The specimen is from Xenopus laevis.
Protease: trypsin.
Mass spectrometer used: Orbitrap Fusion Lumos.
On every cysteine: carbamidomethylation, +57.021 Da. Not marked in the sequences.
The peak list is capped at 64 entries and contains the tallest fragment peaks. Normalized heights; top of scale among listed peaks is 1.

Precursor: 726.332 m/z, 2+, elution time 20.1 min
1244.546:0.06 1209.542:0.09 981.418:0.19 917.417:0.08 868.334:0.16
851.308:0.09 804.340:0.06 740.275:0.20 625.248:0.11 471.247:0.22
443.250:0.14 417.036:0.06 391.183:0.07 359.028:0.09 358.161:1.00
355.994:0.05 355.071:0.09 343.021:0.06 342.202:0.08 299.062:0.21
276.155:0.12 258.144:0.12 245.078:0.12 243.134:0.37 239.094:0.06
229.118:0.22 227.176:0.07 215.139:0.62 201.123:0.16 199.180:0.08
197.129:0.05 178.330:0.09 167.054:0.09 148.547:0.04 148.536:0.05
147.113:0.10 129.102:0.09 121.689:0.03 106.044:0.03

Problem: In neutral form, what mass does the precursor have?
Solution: From (m/z − 1.00728) × 2 we get 1450.649 Da.

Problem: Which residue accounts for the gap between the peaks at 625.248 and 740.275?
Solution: Gap: 115.027 | Match: aspartate (D) | Residue mass: 115.027

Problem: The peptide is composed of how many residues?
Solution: Length: 12 residues.

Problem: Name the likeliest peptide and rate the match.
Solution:
1) LEDLLQDSM[Oxidation]DEK: 99%

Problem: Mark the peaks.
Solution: 147.11 y(1) | 276.16 y(2) | 391.18 y(3) | 625.25 y(5) | 740.28 y(6) | 868.33 y(7) | 981.42 y(8) | 243.13 b(2) | 358.16 b(3) | 471.25 b(4) | 129.10 y(1)-H2O | 258.14 y(2)-H2O | 804.34 y(7)-CH4SO | 851.31 y(7)-NH3 | 917.42 y(8)-CH4SO | 215.14 a(2) | 443.25 a(4) | 199.18 internal LL-CO | 201.12 internal DL-CO | 227.18 internal LL | 229.12 internal DL | 245.08 internal ED | 342.20 internal DLL

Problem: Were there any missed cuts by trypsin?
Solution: No, none.